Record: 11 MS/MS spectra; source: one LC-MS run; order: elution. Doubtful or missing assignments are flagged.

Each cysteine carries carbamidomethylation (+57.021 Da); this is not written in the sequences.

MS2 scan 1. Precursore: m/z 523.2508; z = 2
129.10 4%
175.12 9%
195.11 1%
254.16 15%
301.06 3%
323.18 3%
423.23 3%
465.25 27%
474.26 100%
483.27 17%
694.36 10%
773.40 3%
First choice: RPNPAPGT(+79.97)R (0.60)
Fragment annotation: parent-H3PO4(2+) (474.26), b4 (465.25), y5-H3PO4 (483.27), b2 (254.16), y7-H3PO4 (694.36), y1 (175.12), b8-H3PO4 (773.40)

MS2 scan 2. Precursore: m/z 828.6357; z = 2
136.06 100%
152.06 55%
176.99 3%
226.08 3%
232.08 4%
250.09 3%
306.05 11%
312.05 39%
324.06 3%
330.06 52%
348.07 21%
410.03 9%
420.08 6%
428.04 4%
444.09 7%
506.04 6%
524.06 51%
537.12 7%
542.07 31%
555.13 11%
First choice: not identified

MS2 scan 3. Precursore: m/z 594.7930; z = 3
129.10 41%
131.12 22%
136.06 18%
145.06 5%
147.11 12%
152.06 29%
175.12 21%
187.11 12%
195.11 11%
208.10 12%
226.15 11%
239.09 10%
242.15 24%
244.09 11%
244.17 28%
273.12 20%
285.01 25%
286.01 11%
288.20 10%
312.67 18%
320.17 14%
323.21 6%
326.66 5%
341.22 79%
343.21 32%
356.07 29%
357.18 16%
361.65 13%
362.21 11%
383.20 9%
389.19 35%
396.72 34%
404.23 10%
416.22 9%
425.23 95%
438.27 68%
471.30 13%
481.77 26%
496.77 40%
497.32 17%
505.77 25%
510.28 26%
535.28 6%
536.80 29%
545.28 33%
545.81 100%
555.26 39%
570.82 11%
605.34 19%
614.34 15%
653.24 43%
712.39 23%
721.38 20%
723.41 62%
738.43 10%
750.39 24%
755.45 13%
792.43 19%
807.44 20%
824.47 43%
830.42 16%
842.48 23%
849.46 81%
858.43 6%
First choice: unidentified

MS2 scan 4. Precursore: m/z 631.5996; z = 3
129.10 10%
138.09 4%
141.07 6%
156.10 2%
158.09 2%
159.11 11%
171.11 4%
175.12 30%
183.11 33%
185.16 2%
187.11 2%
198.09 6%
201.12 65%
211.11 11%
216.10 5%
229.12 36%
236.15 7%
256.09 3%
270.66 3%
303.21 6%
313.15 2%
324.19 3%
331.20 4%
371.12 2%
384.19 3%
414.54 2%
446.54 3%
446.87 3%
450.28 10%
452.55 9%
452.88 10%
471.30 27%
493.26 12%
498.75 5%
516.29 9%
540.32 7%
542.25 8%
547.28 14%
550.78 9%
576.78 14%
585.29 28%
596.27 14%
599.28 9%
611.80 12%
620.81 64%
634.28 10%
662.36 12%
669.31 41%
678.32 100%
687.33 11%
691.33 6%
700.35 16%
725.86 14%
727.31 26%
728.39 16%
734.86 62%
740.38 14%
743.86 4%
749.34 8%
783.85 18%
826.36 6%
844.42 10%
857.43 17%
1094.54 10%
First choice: no confident match

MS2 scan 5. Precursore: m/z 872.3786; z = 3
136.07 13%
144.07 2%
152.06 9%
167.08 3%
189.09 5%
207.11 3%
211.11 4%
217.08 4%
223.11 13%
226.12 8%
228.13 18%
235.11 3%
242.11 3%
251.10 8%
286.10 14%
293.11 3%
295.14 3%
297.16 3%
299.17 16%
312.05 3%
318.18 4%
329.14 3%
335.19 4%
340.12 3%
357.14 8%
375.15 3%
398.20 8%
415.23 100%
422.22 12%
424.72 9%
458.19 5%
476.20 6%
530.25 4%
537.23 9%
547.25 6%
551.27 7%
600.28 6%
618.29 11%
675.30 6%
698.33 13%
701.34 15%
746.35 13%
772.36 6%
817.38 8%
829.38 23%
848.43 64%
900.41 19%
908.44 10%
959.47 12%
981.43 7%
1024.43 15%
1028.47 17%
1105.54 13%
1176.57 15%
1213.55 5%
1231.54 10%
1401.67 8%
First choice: no peptide assigned

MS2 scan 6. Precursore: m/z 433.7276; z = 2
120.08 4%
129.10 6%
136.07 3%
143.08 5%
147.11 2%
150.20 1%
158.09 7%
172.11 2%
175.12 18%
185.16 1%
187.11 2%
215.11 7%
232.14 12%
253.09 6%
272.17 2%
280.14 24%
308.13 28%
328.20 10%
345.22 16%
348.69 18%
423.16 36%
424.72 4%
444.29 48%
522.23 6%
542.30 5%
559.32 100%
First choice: QLT(+79.97)VLGR (0.50)
Fragment annotation: y4 (444.29), b3 (423.16), y1 (175.12), y3 (345.22), y2 (232.14), y3-NH3 (328.20), y2-NH3 (215.11), y1-NH3 (158.09), b4 (522.23), parent-H2O(2+) (424.72)

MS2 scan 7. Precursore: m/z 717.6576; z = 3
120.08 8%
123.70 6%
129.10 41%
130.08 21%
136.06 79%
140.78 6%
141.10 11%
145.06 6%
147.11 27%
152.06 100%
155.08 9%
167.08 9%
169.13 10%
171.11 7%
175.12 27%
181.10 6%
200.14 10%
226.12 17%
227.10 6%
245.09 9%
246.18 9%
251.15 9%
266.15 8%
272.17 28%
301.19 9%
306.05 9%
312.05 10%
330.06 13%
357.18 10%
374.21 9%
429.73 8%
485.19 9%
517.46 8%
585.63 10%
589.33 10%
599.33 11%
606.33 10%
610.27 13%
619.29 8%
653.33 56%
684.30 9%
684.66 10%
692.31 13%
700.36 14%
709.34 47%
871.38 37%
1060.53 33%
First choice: no reliable match

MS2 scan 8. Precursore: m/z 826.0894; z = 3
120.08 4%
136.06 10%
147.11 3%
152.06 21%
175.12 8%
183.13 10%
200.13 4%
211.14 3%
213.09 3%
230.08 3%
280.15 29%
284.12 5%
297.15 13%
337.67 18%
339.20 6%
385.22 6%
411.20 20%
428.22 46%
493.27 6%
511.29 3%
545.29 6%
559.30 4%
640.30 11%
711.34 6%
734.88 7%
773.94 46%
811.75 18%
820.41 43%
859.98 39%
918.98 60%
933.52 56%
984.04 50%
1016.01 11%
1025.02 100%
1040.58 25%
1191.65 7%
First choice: none found

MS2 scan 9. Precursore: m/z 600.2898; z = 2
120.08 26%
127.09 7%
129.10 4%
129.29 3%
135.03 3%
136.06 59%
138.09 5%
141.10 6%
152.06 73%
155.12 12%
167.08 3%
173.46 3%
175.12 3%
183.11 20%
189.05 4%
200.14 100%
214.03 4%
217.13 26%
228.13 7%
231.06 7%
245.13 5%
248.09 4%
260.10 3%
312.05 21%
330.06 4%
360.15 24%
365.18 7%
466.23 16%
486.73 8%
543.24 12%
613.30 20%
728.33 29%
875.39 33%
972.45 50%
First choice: no reliable match

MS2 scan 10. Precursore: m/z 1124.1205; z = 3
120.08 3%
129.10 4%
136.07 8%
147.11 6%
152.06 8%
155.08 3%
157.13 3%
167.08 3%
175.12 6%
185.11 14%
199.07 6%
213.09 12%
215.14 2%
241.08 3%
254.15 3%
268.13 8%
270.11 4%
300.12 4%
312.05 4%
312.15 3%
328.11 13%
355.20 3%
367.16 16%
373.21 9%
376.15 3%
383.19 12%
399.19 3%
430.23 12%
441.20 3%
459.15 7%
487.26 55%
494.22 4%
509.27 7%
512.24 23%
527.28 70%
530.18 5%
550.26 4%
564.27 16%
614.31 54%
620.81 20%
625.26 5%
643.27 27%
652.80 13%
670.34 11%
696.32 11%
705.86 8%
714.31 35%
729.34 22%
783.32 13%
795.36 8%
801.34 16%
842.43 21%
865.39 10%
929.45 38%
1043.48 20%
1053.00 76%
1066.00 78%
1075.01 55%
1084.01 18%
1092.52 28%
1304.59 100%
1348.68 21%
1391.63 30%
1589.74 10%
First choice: ALS(+79.97)EEMADTLEEGSAS(+79.97)PTSPDYSLDSPGPEK (0.85) or ALS(+79.97)EEMADTLEEGS(+79.97)ASPTSPDYSLDSPGPEK (0.05)
PTMs: phosphorylation on S3 and phosphorylation on S16; Species: Homo sapiens
Fragment annotation for the first candidate: y12 (1304.59), y5 (527.28), y6 (614.31), y9 (929.45), b7-H3PO4 (714.31), y13 (1391.63), y10 (1092.52), b6-H3PO4 (643.27), b5-H3PO4 (512.24), y7 (729.34), y8 (842.43), y12(2+) (652.80), b4-H3PO4 (383.19), PD internal (213.09), y4 (430.23), y13(2+) (696.32), y15 (1589.74), y17-H3PO4(2+) (865.39), y3 (373.21), y15(2+) (795.36), y5-H2O (509.27), y1 (147.11), y1-H2O (129.10), SPD internal (300.12), y3-H2O (355.20), a2 (157.13), b3-H3PO4 (254.15), PG internal (155.08), PDY internal (376.15), TL internal (215.14)

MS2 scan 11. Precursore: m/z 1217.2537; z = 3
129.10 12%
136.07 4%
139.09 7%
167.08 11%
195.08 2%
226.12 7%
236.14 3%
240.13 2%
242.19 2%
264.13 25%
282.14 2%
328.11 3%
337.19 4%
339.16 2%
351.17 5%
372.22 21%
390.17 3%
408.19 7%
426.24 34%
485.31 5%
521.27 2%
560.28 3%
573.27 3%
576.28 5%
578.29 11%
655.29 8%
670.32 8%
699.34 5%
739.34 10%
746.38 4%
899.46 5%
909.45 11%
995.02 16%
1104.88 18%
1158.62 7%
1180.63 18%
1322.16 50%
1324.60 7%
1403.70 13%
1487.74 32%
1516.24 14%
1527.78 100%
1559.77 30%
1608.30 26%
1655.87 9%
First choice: VAS(+79.97)PPSGPAYPDDVLDYGLKPYSPLASLSGEPPGR (0.90)
PTMs: phosphorylation on S3; Species: Homo sapiens
Fragment annotation: y15 (1527.78), y25(2+) (1322.16), y4 (426.24), y28(2+) (1487.74), y30(2+) (1559.77), y31(2+) (1608.30), PPS-H2O internal (264.13), y32(3+) (1104.88), y12 (1180.63), y19(2+) (995.02), y26(2+) (1403.70), b10-H3PO4 (909.45), b7-H3PO4 (578.29), y16 (1655.87), PDDVLD internal (655.29), y22(2+) (1158.62), GPA internal (226.12), y9 (899.46), y7 (699.34), b4-H3PO4 (337.19), imm(Y) (136.07), b9-H3PO4 (746.38), PDD internal (328.11), PSGPAY internal (573.27), PPS internal (282.14), b6-H3PO4 (521.27), LK internal (242.19), PPSG internal (339.16), b3-H3PO4 (240.13)

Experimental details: The analysed material came from Homo sapiens. The sample: material: cancer cell line. Enzymatic digestion was performed using trypsin. These spectra were measured on Q Exactive Plus.